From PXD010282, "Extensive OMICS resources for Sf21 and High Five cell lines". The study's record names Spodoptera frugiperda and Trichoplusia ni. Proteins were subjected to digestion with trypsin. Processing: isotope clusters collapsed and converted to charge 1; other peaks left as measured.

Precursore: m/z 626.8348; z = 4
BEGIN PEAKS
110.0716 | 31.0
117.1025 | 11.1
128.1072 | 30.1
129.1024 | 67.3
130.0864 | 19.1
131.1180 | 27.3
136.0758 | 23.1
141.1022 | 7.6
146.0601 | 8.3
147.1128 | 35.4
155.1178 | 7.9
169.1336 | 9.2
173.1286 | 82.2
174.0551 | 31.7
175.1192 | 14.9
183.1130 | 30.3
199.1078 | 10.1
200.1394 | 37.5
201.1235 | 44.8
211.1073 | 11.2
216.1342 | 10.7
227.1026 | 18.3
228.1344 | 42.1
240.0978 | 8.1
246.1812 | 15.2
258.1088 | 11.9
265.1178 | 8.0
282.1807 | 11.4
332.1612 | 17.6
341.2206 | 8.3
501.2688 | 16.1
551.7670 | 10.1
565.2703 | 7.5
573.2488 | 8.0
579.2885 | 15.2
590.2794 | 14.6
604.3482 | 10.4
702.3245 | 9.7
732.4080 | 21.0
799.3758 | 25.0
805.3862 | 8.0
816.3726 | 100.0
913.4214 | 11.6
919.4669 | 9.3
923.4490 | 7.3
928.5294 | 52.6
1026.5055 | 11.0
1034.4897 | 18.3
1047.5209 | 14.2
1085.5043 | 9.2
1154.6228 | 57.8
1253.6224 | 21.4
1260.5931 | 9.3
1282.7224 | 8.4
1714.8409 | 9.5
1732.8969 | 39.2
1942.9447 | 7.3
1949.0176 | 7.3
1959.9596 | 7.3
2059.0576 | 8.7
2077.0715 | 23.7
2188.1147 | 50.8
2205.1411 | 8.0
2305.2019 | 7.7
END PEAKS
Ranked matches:
- VTVQESKPSHEKPEPVQMQVVK [99%]
Mods: none | Elemental formula: C109H182N30O35S | Calculated monoisotopic mass: 2503.3105 Da | Matched intensity: 58% | Cleavages seen: 12 of 21 | Precursor neutral mass: 2503.310 Da | Order not shown by the fragments: V1-T2, E5-K7, P8-E11, P13-E14, P15-V16, M18-Q19
Ions assigned:
BEGIN PEAKS
110.0716 | 31.0 (imm(H))
117.1025 | 11.1 (none)
128.1072 | 30.1 (none)
129.1024 | 67.3 (y1-H2O)
130.0864 | 19.1 (y1-NH3)
131.1180 | 27.3 (none)
136.0758 | 23.1 (none)
141.1022 | 7.6 (none)
146.0601 | 8.3 (none)
147.1128 | 35.4 (y1)
155.1178 | 7.9 (none)
169.1336 | 9.2 (none)
173.1286 | 82.2 (y3^2)
174.0551 | 31.7 (none)
175.1192 | 14.9 (none)
183.1130 | 30.3 (b2-H2O)
199.1078 | 10.1 (internal-PE-CO)
200.1394 | 37.5 (internal-VQ-CO)
201.1235 | 44.8 (b2)
211.1073 | 11.2 (none)
216.1342 | 10.7 (internal-SK)
227.1026 | 18.3 (internal-PE)
228.1344 | 42.1 (internal-VQ)
240.0978 | 8.1 (internal-QE-H2O)
246.1812 | 15.2 (y2)
258.1088 | 11.9 (internal-QE)
265.1178 | 8.0 (none)
282.1807 | 11.4 (b3-H2O)
332.1612 | 17.6 (none)
341.2206 | 8.3 (none)
501.2688 | 16.1 (none)
551.7670 | 10.1 (none)
565.2703 | 7.5 (none)
573.2488 | 8.0 (none)
579.2885 | 15.2 (internal-PSHEK)
590.2794 | 14.6 (none)
604.3482 | 10.4 (y5)
702.3245 | 9.7 (none)
732.4080 | 21.0 (y6)
799.3758 | 25.0 (none)
805.3862 | 8.0 (none)
816.3726 | 100.0 (none)
913.4214 | 11.6 (none)
919.4669 | 9.3 (none)
923.4490 | 7.3 (none)
928.5294 | 52.6 (y8)
1026.5055 | 11.0 (none)
1034.4897 | 18.3 (none)
1047.5209 | 14.2 (none)
1085.5043 | 9.2 (none)
1154.6228 | 57.8 (y10)
1253.6224 | 21.4 (none)
1260.5931 | 9.3 (none)
1282.7224 | 8.4 (y11)
1714.8409 | 9.5 (none)
1732.8969 | 39.2 (y15)
1942.9447 | 7.3 (none)
1949.0176 | 7.3 (none)
1959.9596 | 7.3 (none)
2059.0576 | 8.7 (y18-H2O)
2077.0715 | 23.7 (y18)
2188.1147 | 50.8 (y19-NH3)
2205.1411 | 8.0 (y19)
2305.2019 | 7.7 (none)
END PEAKS